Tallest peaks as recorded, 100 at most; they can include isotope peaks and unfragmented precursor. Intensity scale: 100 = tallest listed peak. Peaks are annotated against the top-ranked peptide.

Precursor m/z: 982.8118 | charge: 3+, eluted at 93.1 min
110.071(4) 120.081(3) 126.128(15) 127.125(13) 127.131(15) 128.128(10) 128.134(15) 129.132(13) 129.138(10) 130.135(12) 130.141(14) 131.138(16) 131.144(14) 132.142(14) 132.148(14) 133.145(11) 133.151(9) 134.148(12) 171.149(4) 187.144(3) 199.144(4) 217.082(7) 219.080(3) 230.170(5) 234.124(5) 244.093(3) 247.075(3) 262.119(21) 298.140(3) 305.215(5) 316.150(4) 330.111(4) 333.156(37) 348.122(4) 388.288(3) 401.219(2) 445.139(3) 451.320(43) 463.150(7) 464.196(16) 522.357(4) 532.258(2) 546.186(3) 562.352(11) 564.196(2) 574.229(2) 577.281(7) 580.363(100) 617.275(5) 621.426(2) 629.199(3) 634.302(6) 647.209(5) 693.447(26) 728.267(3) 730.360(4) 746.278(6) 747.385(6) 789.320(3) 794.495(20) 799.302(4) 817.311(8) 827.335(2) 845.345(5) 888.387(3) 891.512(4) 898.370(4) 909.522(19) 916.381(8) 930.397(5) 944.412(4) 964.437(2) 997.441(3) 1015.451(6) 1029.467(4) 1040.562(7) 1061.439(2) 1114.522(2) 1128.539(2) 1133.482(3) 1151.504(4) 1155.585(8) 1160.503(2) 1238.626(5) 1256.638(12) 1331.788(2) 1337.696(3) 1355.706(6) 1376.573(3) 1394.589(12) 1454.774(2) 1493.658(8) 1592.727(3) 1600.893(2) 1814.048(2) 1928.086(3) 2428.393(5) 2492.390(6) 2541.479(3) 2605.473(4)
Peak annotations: 580.36: y(2); 451.32: y(1); 333.16: b(3); 693.45: y(3); 262.12: b(2); 794.50: y(4); 909.52: y(5); 464.20: b(4); 131.14: reporter ion; 127.13: reporter ion; 126.13: reporter ion; 128.13: reporter ion; 130.14: reporter ion; 131.14: reporter ion; 132.14: reporter ion; 132.15: reporter ion; 129.13: reporter ion; 127.13: reporter ion; 1256.64: y(8); 130.14: reporter ion; 134.15: reporter ion; 133.15: reporter ion; 562.35: y(2)-H2O; 129.14: reporter ion; 128.13: reporter ion; 133.15: reporter ion; 1155.59: y(7); 1040.56: y(6); 577.28: b(5); 217.08: int TD; 463.15: int TDMD; 747.39: b(7); 1355.71: y(9); 634.30: b(6); 617.28: b(6)-NH3; 234.12: a(2); 305.22: whole tag; 1238.63: y(8)-H2O; 330.11: int TDM-H2O; 891.51: y(5)-H2O; 730.36: b(7)-NH3; 348.12: int TDM; 199.14: int VV; 316.15: int VTD; 171.15: int VV-CO; 120.08: imm(F); 298.14: int VTD-H2O; 247.08: int DM; 1337.70: y(9)-H2O; 219.08: int DM-CO; 1133.48: b(11)-NH3; 1376.57: b(14)-NH3; 244.09: int GEG; 964.44: b(9); 1454.77: y(10)
Candidate peptides:
1. NFAMIGLGC(+57.02)GEGGEVVVTDMDTIEK(+304.21)	firm
Mods: carbamidomethylation on C9 and a TMTpro tag on K25; Elemental formula: C119[13C]7H205N29[15N]2O43S3; Precursor mass error: -0.3 ppm; Explained intensity: 79%; Bond coverage: 17 of 24; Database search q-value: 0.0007; Protein: Ubiquitin-like modifier-activating enzyme 1 (Uba1, Q5U300); Taxon: Rattus norvegicus; Precursor neutral mass: 2945.414 Da; Order taken from the database: N1-F2, G8-C9, G10-V15

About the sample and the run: The origin of the sample is Rattus norvegicus. Hippocampus homogenized in 8 M urea/HEPES by sonication, reduced with TCEP, alkylated with iodoacetamide, trypsin digested; TMTpro labelled, fractionated, phosphopeptides enriched for phospho runs; analysed on Q Exactive HF. Conditions of this sample: material: hippocampus; time: young adult (8 weeks old at start); tmt mix: ethanol gavage and water gavage rats; fraction: 16. The peptides result from digestion with trypsin. Measurements were performed with Q Exactive HF as the instrument.